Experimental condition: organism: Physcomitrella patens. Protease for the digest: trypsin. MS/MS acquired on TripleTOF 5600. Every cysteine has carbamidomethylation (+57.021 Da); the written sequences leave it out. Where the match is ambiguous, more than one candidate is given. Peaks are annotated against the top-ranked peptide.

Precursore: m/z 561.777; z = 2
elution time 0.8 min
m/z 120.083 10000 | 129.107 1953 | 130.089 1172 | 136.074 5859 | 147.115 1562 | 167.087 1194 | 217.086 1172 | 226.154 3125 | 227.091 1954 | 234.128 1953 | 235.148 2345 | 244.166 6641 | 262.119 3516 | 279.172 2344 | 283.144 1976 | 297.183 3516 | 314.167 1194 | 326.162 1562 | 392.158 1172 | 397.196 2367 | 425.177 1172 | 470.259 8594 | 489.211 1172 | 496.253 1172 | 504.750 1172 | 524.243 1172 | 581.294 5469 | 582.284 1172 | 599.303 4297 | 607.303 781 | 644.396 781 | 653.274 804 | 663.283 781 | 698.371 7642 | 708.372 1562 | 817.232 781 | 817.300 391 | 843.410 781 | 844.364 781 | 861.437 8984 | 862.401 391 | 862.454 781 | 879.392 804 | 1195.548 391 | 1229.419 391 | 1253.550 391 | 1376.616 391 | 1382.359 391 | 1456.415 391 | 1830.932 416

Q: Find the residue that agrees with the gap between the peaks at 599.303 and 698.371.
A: The spacing of 99.068 matches valine (V), whose residue mass is 99.068.

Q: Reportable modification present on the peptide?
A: The answer is no.

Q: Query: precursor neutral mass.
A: Computed: 1121.539 Da. Method: (m/z − 1.00728) × 2.

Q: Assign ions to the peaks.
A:
imm F: 120.08
y7: 861.44
y4: 470.26
y6: 698.37
y2: 244.17
imm Y: 136.07
y5-H2O: 581.29
y5: 599.30
b3: 262.12
y2-H2O: 226.15
a3: 234.13
y1: 147.12
y1-NH3: 130.09
b4: 425.18
a5: 496.25
y8 2+: 504.75
b5: 524.24
y5-NH3: 582.28
b8: 879.39
y7-H2O: 843.41

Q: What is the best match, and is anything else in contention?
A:
1. GGFYVEPEPK | 0.99